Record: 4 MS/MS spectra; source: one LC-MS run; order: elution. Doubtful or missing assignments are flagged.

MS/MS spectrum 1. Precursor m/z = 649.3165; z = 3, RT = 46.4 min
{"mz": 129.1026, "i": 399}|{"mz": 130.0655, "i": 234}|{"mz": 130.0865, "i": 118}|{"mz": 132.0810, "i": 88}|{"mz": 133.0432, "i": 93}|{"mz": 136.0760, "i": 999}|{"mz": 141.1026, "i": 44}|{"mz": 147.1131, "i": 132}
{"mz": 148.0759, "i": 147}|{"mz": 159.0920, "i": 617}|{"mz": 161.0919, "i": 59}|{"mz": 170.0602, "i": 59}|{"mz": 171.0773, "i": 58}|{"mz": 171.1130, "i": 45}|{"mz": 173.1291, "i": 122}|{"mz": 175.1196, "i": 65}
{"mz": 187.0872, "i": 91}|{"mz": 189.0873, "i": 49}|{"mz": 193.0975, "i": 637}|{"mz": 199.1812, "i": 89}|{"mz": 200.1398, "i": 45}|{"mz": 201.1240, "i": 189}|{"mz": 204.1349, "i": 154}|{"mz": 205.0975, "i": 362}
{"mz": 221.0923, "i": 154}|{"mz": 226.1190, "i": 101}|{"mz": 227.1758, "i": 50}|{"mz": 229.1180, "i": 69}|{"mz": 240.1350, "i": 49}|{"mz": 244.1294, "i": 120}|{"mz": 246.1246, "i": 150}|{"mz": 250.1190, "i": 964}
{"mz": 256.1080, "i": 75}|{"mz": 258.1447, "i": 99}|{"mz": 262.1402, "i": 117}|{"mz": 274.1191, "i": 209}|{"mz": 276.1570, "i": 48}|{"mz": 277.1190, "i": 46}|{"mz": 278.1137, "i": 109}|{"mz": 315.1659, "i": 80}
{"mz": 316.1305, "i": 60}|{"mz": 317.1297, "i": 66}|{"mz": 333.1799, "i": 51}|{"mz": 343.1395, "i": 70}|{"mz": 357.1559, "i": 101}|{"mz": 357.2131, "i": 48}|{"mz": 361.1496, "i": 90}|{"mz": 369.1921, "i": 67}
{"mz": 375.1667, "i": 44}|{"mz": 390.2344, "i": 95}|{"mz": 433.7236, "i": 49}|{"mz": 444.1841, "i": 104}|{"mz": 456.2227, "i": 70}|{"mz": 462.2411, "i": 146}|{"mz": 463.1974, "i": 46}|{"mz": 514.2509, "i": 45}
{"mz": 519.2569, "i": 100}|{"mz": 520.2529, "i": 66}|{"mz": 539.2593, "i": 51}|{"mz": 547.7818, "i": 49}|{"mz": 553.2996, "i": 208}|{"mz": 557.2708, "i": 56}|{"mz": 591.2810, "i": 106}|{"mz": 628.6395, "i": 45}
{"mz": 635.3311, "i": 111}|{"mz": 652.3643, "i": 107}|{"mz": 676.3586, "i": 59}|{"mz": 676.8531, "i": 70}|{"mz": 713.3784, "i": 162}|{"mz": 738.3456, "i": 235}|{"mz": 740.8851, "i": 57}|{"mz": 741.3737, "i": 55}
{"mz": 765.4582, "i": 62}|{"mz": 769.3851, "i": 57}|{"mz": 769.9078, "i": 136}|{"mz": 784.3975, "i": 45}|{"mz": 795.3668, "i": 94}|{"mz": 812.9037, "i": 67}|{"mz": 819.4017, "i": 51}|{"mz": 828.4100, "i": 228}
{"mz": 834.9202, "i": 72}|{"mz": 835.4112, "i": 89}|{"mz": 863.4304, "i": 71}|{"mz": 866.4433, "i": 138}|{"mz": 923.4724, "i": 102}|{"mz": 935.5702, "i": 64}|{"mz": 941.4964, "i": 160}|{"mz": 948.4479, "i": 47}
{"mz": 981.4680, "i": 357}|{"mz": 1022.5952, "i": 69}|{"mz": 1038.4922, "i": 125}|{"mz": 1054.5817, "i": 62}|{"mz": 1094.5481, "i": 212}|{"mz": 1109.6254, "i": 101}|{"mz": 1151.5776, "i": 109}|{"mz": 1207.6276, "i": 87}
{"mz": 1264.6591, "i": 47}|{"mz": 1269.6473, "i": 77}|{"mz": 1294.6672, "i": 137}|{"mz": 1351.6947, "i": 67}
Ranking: no reliable match

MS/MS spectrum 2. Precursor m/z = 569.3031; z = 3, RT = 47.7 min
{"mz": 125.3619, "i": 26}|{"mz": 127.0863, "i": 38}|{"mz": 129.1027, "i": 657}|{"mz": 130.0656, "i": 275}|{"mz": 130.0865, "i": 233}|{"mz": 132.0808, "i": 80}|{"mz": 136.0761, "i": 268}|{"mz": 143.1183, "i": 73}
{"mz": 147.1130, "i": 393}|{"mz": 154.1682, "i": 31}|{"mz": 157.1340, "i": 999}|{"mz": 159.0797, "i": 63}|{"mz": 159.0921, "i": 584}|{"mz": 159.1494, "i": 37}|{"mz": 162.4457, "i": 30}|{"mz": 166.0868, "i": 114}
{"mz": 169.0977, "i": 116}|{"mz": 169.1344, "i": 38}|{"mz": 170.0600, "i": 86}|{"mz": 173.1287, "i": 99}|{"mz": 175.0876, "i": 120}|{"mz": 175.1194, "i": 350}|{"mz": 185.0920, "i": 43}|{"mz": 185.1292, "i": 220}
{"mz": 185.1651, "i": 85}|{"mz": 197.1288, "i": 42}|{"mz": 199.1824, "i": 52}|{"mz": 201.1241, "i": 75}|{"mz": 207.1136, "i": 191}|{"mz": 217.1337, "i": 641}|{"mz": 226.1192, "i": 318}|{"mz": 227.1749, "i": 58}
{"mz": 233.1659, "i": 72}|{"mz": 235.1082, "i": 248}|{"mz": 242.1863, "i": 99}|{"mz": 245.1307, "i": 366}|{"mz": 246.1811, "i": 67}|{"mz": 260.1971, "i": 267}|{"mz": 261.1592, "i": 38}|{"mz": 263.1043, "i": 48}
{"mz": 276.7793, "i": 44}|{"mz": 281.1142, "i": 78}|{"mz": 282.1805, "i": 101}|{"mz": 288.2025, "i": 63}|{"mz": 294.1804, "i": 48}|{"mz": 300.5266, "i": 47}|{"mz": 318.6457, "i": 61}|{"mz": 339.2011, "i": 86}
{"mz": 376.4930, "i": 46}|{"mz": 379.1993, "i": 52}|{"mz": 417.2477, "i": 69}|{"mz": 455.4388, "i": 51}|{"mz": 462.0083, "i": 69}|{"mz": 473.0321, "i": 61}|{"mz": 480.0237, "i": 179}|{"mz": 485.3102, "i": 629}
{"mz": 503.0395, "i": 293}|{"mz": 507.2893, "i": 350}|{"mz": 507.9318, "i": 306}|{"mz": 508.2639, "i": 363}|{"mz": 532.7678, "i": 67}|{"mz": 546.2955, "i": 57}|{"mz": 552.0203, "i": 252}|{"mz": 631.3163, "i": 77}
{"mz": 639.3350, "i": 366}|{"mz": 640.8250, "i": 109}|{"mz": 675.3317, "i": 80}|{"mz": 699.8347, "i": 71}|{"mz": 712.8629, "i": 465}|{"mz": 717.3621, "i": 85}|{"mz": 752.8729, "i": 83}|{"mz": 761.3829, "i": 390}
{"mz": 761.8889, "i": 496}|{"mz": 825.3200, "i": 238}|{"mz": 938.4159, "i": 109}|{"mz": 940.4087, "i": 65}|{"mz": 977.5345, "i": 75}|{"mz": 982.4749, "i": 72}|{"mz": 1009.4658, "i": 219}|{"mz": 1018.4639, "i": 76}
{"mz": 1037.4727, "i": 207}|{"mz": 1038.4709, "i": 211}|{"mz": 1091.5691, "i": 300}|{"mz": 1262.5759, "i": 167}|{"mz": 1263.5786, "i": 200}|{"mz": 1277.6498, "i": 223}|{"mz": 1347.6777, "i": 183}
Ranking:
1) ALPFWNEEIVPQIK + a sodium ion in place of a proton (+21.982 Da) (site open) [strong]
Annotation:
147.1130: y(1)
260.1971: y(2)
485.3102: y(4)
977.5345: y(8)
1091.5691: y(9)
546.2955: y(9)++
1277.6498: y(10)
639.3350: y(10)++
712.8629: y(11)++
761.3829: y(12)++
507.9318: y(12)+++
185.1292: b(2)
282.1805: b(3)
129.1027: y(1)-H2O
130.0865: y(1)-NH3
242.1863: y(2)-H2O
752.8729: y(12)-NH3++
157.1340: a(2)
339.2011: internal PQI
825.3200: internal PFWNE[Cation:Na]E
159.0921: imm(W)
508.2639: y(12)+++ 13C
761.8889: y(12)++ 13C

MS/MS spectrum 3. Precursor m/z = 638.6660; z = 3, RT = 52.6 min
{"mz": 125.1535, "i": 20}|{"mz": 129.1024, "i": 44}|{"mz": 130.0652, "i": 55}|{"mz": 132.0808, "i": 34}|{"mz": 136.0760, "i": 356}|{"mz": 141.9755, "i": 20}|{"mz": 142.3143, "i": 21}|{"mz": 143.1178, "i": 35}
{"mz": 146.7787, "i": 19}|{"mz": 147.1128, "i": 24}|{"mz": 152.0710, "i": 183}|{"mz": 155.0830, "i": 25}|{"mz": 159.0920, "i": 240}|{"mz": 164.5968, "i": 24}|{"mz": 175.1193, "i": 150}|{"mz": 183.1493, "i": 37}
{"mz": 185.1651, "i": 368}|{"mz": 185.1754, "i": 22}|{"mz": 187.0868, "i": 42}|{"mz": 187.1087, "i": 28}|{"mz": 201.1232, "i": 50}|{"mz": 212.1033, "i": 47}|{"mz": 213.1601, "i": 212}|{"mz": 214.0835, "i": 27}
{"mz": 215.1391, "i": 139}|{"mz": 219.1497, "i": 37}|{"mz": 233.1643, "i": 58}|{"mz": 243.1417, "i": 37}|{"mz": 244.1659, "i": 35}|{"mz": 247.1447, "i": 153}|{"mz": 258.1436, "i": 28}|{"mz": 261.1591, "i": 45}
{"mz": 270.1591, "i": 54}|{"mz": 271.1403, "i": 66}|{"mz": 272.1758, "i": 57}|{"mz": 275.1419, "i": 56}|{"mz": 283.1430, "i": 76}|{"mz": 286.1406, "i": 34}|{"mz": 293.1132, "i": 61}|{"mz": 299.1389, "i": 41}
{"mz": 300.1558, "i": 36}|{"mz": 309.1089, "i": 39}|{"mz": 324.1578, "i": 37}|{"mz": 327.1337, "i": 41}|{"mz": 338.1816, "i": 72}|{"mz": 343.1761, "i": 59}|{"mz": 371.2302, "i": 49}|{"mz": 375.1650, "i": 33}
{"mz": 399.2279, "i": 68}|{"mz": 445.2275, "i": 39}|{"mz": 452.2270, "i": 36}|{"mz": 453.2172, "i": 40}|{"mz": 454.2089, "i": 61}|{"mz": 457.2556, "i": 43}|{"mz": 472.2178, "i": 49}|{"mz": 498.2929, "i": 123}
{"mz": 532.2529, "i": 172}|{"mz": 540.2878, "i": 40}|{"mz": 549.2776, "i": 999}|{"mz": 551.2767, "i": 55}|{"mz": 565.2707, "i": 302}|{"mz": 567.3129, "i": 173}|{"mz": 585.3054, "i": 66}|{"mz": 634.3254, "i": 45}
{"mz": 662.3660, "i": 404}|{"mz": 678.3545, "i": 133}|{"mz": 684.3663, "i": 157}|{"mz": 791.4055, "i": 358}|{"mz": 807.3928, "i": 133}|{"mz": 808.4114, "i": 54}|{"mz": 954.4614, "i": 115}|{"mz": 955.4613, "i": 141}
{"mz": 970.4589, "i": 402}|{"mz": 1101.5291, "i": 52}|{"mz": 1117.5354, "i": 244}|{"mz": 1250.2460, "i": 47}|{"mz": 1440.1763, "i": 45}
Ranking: not identified

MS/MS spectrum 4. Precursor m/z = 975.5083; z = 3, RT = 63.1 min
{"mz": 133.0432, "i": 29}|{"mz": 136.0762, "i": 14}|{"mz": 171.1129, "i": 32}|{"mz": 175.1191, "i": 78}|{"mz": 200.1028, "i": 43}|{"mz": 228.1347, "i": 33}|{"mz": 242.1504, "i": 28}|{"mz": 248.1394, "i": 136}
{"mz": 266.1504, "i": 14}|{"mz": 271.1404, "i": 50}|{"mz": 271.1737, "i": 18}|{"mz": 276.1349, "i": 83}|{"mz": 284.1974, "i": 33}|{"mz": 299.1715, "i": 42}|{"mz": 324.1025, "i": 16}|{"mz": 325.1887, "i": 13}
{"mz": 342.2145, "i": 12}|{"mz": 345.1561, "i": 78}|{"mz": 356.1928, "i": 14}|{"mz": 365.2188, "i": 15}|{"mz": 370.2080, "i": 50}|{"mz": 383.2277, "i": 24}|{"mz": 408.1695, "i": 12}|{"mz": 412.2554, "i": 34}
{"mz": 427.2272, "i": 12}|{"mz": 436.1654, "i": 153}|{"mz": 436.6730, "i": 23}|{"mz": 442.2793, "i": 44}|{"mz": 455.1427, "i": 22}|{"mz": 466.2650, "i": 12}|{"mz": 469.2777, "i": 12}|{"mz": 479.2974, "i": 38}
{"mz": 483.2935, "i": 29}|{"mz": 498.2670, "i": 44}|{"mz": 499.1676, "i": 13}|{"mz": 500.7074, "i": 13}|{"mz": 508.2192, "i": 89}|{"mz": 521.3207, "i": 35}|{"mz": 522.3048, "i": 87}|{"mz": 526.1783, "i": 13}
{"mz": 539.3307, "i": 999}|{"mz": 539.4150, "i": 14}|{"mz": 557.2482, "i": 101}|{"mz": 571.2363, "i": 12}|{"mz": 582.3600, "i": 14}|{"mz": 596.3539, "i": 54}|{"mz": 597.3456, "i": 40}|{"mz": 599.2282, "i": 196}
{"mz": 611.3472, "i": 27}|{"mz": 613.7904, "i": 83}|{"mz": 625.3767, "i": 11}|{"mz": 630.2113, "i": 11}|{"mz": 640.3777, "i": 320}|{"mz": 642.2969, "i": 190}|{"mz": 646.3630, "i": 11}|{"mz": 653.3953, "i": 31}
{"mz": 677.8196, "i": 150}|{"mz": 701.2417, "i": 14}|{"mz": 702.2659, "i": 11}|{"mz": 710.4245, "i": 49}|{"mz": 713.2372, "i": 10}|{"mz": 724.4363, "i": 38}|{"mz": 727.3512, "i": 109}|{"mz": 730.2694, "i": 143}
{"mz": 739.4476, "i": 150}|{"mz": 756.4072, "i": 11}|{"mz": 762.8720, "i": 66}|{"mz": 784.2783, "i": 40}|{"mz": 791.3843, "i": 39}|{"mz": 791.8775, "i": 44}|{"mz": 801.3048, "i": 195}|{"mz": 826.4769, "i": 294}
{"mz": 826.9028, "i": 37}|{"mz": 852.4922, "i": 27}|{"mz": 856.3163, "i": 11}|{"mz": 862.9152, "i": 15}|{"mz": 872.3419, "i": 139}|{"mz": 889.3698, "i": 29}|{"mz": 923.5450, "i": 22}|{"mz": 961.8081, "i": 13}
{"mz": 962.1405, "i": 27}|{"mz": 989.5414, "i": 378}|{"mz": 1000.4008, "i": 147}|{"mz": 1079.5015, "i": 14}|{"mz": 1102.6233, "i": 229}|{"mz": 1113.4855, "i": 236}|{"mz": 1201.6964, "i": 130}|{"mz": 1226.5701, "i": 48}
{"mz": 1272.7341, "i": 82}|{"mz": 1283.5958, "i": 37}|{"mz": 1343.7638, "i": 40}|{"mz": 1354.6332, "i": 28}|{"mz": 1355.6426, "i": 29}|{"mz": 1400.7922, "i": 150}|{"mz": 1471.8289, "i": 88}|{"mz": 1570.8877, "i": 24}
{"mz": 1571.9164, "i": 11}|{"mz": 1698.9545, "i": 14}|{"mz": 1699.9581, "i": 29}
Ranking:
1) [Carbamidomethyl]-AFC[Carbamidomethyl]YMAAQLLGAVAGAAVLYSVTPPAVR [moderate]
Annotation:
175.1191: y(1)
442.2793: y(4)
539.3307: y(5)
640.3777: y(6)
739.4476: y(7)
826.4769: y(8)
989.5414: y(9)
1102.6233: y(10)
1201.6964: y(11)
1272.7341: y(12)
1343.7638: y(13)
1400.7922: y(14)
1471.8289: y(15)
1570.8877: y(16)
1698.9545: y(18)
276.1349: b(2)
436.1654: b(3)
599.2282: b(4)
730.2694: b(5)
801.3048: b(6)
872.3419: b(7)
1000.4008: b(8)
1113.4855: b(9)
1226.5701: b(10)
1283.5958: b(11)
1354.6332: b(12)
522.3048: y(5)-NH3
248.1394: a(2)
408.1695: a(3)
571.2363: a(4)
171.1129: internal LG
200.1028: internal AQ
228.1347: internal GAV
242.1504: internal QL
266.1504: internal PPA
271.1404: internal AAQ
284.1974: internal LLG
299.1715: internal GAVA
324.1025: internal C[Carbamidomethyl]Y
365.2188: internal PPAV
412.2554: internal QLLG
455.1427: internal C[Carbamidomethyl]YM
526.1783: internal C[Carbamidomethyl]YMA
133.0432: imm(C(cam))
136.0762: imm(Y)
1355.6426: b(12) 13C

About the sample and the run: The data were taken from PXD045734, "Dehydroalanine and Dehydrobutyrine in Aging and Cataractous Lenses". Source organism: Homo sapiens. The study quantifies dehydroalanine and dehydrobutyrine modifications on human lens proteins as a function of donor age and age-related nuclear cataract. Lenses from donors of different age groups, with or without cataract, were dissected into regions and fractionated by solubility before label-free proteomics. Sample details: material: lens fiber cells; extract: urea-insoluble fraction. Digestion protease: trypsin. Recorded with HCD fragmentation (instrument: Q Exactive).